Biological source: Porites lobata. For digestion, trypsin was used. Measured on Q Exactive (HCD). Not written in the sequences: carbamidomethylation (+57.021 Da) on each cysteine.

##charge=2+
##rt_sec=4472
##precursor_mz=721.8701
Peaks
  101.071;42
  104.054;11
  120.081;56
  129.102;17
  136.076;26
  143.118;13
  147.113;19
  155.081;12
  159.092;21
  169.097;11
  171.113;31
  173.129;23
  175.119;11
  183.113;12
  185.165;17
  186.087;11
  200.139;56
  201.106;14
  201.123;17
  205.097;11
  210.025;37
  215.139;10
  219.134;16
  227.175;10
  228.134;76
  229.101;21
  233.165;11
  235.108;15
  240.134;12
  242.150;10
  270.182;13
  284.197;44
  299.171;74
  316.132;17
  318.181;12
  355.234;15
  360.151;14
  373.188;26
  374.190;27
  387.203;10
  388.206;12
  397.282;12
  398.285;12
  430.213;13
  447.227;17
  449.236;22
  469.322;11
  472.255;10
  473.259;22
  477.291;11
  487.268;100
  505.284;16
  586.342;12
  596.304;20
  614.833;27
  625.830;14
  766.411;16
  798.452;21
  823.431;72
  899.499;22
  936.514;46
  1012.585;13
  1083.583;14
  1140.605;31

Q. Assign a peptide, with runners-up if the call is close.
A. SSQGFLGGLFGGTSK
How sure: 99%

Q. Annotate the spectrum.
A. 228.134 internal LGG | 823.431 y(9)+ | 120.081 imm. F | 936.514 y(10)+ | 101.071 imm. Q | 1140.605 y(12)+ | 449.236 y(5)+ | 596.304 y(6)+ | 147.113 y(1)+ | 129.102 y(1)-H2O+ | 766.411 y(8)+ | 625.830 y(13)-H2O++ | 1083.583 y(11)+ | 360.151 b(4)+ | 318.181 internal GFL

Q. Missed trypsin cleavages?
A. No.